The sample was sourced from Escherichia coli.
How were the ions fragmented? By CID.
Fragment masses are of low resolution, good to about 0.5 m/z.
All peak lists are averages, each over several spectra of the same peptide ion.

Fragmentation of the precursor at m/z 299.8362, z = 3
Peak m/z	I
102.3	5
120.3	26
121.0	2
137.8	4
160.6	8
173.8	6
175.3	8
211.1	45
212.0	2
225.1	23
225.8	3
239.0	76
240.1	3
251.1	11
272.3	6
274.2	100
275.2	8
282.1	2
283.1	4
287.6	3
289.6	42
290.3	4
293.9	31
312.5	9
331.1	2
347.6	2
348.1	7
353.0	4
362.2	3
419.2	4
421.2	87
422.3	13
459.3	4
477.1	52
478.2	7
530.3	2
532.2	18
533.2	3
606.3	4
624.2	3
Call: HIPEFVR, very high, 98%
Modifications: none; Chemical formula: C42H64N12O10; Explained intensity: 76%; Bond coverage: 5 of 6; Protein: Citrate synthase (gltA, P0ABH7); Position in protein: 284-290; Protein's organism: Escherichia coli; Order not fixed by the main ion series: H1-I2
Assignments:
* 120.3 = immonium F
* 211.1 = y3++
* 239.0 = b4++
* 251.1 = b2+
* 274.2 = y2+
* 293.9 = p-H2O+++
* 312.5 = b5++
* 348.1 = b3+
* 362.2 = b6++
* 421.2 = y3+
* 422.3 = y3+ iso1
* 477.1 = b4+
* 478.2 = b4+ iso1
* 532.2 = y4-H2O+
* 533.2 = y4-H2O+ iso1
* 606.3 = b5-H2O+
* 624.2 = b5+